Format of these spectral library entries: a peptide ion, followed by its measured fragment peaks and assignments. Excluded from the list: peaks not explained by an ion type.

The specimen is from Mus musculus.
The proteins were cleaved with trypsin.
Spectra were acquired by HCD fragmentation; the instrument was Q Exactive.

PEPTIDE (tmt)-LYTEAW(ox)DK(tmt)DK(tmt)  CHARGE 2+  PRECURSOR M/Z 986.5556
1596.824(36) b9
1236.688(21) y6
1165.661(16) y5
1125.550(57) b7 iso1
1124.543(56) b7
963.581(21) y4
848.558(118) y3
815.929(20) y9++ iso1
815.426(14) y9++
799.420(69) b9++ iso1
798.917(54) b9++
736.410(82) b4
607.366(47) b3
588.316(15) int(DK(tmt)D)
506.317(107) b2
491.303(50) y2
478.323(53) a2
473.292(51) y2-H2O
376.276(450) y1
343.254(252) b1
315.259(187) a1
230.170(1000) tag ion
Confidence: 0.90